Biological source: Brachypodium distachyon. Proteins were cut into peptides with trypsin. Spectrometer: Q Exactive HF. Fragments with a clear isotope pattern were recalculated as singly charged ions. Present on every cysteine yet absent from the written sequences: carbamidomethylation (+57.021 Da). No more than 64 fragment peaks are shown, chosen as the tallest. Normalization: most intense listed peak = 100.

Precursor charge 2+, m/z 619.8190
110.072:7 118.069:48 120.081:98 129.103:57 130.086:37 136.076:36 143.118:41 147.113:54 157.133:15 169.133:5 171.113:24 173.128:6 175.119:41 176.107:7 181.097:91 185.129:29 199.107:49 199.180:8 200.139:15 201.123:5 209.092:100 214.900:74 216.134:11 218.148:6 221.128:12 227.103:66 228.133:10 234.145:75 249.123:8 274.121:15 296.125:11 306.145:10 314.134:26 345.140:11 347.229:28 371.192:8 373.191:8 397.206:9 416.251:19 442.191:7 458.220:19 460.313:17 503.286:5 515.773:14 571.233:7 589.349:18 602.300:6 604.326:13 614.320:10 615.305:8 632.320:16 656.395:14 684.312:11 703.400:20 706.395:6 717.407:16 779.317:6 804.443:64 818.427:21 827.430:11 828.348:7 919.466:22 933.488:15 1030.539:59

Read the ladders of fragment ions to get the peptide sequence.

Precursor m/z 619.8190 at 2+ works out to 1237.623 Da neutral mass.

y ions: C-terminus first, starting mass water plus a proton (19.018):
y1 147.113: +128.095 = K
y2 234.145: +87.032 = S
y3 347.229: +113.084 = L/I
y4 460.313: +113.084 = L/I
y5 589.349: +129.036 = E
y6 717.407: +128.058 = Q
y7 804.443: +87.036 = S
y8 933.488: +129.045 = E
y9 1030.539: +97.051 = P
MH+ minus the last y ion: 208.09 = possibly A + H

b fragments, read from the N-terminus, starting with one proton (1.007):
b2 209.092: +208.085 = possibly A + H
b3 306.145: +97.053 = P
b? 779.317: +473.172 = an unresolved gap

Combined: <208.085>PESQELLSK. These steps give only the mass of each gap. Each L may be isoleucine.

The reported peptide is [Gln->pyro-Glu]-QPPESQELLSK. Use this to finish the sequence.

208.085 = [Gln->pyro-Glu]-QP (calculated 208.085)
Whole peptide: calculated 1237.619 Da, measured 1237.623.

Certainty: 0.99
Assigned peaks: 209.09 b2, 181.10 a2, 234.15 y2, 804.44 y7, 1030.54 y9, 129.10 y1-H2O, 147.11 y1, 130.09 y1-NH3, 347.23 y3, 314.13 int PES, 458.22 int SQEL, 589.35 y5, 460.31 y4, 717.41 y6, 933.49 y8, 515.77 y9++, 296.13 int PES-H2O, 216.13 y2-H2O, 345.14 int ESQ, 306.15 b3, 371.19 int QEL, 571.23 int PESQE, 442.19 int PESQ, 779.32 b7